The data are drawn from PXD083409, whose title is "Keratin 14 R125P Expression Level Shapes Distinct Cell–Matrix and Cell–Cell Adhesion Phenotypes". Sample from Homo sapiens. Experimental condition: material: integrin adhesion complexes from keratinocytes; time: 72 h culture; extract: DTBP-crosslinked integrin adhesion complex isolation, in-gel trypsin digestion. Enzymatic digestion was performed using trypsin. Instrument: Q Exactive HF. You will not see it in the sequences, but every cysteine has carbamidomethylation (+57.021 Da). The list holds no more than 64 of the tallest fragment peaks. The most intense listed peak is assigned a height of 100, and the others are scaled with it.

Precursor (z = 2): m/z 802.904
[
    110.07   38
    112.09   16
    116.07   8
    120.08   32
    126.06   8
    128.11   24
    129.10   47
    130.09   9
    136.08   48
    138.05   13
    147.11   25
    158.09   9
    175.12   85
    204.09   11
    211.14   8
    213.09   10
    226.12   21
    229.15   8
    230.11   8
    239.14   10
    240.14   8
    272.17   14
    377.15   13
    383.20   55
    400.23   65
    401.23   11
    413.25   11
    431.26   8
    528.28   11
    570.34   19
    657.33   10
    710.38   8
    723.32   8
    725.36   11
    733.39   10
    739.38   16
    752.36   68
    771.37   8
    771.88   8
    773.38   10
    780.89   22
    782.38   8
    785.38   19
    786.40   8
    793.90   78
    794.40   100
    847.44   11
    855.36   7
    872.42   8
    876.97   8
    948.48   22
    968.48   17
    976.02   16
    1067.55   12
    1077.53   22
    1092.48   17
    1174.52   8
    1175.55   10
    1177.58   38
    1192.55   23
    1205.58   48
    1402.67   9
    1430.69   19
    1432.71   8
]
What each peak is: precursor-NH3++ = 794.40, y1 = 175.12, precursor-H2O++ = 793.90, y3 = 400.23, y3-NH3 = 383.20, b10 = 1205.58, immonium Y = 136.08, a10 = 1177.58, a1 = 128.11, y10 = 1192.55, y8 = 948.48, y9 = 1077.53, int PQ = 226.12, b12 = 1430.69, y5 = 570.34, b9 = 1092.48, immonium R-NH3 = 112.09, b4 = 528.28, y12++ = 725.36, y7 = 847.44, b3 = 413.25, b2-H2O = 239.14, y6 = 733.39, b5 = 657.33, y10-NH3 = 1175.55, y1-NH3 = 158.09, a2 = 229.15, int IP = 211.14, b7 = 872.42
Rank 1: [Acetyl]-LTRDETNYGIPQR
Confidence: 75%
Alternatives: another sequence or form 25%